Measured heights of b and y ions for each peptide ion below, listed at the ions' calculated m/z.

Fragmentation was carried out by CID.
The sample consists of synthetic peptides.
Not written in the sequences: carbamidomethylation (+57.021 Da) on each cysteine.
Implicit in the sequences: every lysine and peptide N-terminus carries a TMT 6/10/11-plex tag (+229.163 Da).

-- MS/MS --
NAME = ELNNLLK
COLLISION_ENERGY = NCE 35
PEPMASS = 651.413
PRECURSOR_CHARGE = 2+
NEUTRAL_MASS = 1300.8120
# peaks
(358.7470 5) "y4++"
(359.2128 83) "b1"
(376.2757 100) "y1"
(472.2969 43) "b2"
(489.3598 84) "y2"
(586.3398 38) "b3"
(602.4438 39) "y3"
(700.3827 56) "b4"
(716.4868 43) "y4"
(813.4668 98) "b5"
(830.5297 80) "y5"
(926.5508 95) "b6"
(943.6138 86) "y6"

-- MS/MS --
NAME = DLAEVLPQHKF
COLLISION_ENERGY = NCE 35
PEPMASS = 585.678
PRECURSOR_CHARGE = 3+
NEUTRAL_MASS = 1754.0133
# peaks
(330.7052 19) "y3++"
(345.1971 3) "b1"
(394.7345 2) "y4++"
(443.2608 79) "y5++"
(458.2812 2) "b2"
(499.8029 13) "y6++"
(523.3442 34) "y2"
(529.3184 6) "b3"
(549.3371 15) "y7++"
(616.8455 10) "b9++"
(658.3609 45) "b4"
(660.4031 49) "y3"
(705.9189 5) "y10++"
(757.4293 74) "b5"
(788.4617 7) "y4"
(870.5134 100) "b6"
(885.5144 53) "y5"
(998.5984 1) "y6"
(1095.6248 7) "b8"

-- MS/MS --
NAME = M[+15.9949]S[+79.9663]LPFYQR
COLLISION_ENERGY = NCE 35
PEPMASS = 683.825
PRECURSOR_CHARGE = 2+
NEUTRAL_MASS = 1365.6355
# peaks
(303.1775 6) "y2"
(377.2056 15) "b1"
(412.2267 1) "y6++"
(466.2408 10) "y3"
(495.7259 18) "y7++"
(544.2040 10) "b2"
(613.3093 8) "y4"
(657.2880 18) "b3"
(710.3621 100) "y5"
(823.4461 90) "y6"
(901.4092 11) "b5"
(990.4445 10) "y7"
(1064.4725 8) "b6"
(1192.5311 8) "b7"

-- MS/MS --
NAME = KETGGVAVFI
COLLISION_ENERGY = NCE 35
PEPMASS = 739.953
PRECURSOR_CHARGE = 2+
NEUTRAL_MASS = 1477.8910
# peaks
(279.1703 2) "y2"
(378.2387 1) "y3"
(466.2843 3) "b5++"
(515.8185 14) "b6++"
(551.3370 59) "b7++"
(587.4281 3) "b1"
(600.8713 100) "b8++"
(674.4055 66) "b9++"
(716.4707 3) "b2"
(1030.6298 3) "b6"
(1101.6669 9) "b7"
(1200.7352 5) "b8"

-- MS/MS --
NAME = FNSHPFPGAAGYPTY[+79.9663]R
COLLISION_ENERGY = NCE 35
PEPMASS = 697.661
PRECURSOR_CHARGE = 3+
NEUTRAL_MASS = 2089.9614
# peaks
(308.6282 1) "y4++"
(358.1899 30) "b4++"
(377.2386 6) "b1"
(406.7163 11) "b5++"
(480.2505 93) "b6++"
(489.7077 7) "y8++"
(491.2816 4) "b2"
(518.2184 5) "y9++"
(519.1963 4) "y3"
(528.7769 6) "b7++"
(557.2876 5) "b8++"
(566.7448 65) "y10++"
(578.3136 15) "b3"
(592.8062 20) "b9++"
(616.2491 40) "y4"
(628.3247 27) "b10++"
(640.2790 8) "y11++"
(656.8354 21) "b11++"
(688.8054 43) "y12++"
(715.3725 78) "b4"
(738.3671 26) "b12++"
(757.3348 3) "y13++"
(779.3124 11) "y5"
(812.4252 3) "b5"
(836.3339 30) "y6"
(837.4173 12) "b14++"
(857.8723 3) "y15++"
(907.3710 18) "y7"
(958.9321 8) "b15++"
(959.4937 40) "b6"
(978.4081 7) "y8"
(1035.4296 11) "y9"
(1132.4823 100) "y10"
(1279.5507 2) "y11"
(1376.6035 2) "y12"

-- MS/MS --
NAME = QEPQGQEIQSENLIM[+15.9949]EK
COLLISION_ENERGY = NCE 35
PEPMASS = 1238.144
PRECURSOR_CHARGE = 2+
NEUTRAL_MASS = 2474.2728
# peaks
(376.2757 25) "y1"
(487.2714 100) "b2"
(652.3537 25) "y3"
(712.3827 25) "b4"
(897.4628 50) "b6"
(992.5648 50) "y6"
(995.0117 25) "y15++"
(1026.5054 75) "b7"
(1139.5895 75) "b8"
(1208.6394 75) "y8"
(1267.6479 75) "b9"
(1336.6980 50) "y9"
(1449.7821 25) "y10"
(1483.7227 50) "b11"
(1578.8246 25) "y11"
(1597.7655 25) "b12"
(1710.8496 50) "b13"
(1823.9337 75) "b14"
(1989.0160 50) "y15"

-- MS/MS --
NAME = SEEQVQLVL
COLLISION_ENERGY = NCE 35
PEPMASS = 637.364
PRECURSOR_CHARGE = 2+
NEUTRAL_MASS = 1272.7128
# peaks
(802.4144 67) "b5"
(930.4730 67) "b6"
(1043.5570 100) "b7"

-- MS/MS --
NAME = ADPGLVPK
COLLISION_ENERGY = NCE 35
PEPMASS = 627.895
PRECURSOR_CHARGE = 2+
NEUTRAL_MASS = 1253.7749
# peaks
(301.2073 7) "b1"
(376.2757 4) "y1"
(416.2343 100) "b2"
(473.3285 71) "y2"
(513.2870 1) "b3"
(570.3085 2) "b4"
(572.3969 7) "y3"
(683.3926 13) "b5"
(685.4810 2) "y4"
(742.5024 1) "y5"
(782.4610 26) "b6"
(839.5552 85) "y6"
(954.5822 3) "y7"